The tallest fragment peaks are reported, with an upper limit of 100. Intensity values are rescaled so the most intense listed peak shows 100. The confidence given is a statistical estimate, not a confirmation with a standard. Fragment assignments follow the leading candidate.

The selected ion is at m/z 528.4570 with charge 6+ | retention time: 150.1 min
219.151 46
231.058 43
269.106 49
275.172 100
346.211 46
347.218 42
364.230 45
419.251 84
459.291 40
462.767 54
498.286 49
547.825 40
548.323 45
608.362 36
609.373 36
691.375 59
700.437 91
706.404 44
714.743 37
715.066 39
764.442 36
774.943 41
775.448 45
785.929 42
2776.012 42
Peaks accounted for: 275.172: y3 | 700.437: y8 | 419.251: y9(2+) | 691.375: b12(2+) | 462.767: y10(2+) | 269.106: internal HM | 498.286: y11(2+) | 346.211: y4 | 775.448: y16(2+) iso1 | 548.323: y12(2+) iso1 | 706.404: y15(2+) | 774.943: y16(2+) | 547.825: y12(2+) | 459.291: y5 | 714.743: y21(3+)
Rank 1: SDDVLLHMLPIFHVHGLFVASHGALLAGAK
Confidence in the match: highly likely, 90%
Mass error: +0.8 ppm | Share of listed intensity explained: 67% | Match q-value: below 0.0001 | Protein match: Acyl-CoA synthetase (AMP-forming)/AMP-acid ligase II (matB, Q1LJK9) | Protein's organism: Cupriavidus metallidurans | Precursor neutral mass: 3164.698 Da

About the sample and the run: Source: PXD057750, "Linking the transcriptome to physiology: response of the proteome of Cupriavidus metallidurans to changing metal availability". The sample under study is from Cupriavidus metallidurans CH34. Sample details: medium: Tris-buffered mineral salt medium with sodium gluconate. enzyme=trypsin. Fragment spectra were generated by HCD and measured on Orbitrap Exploris 480.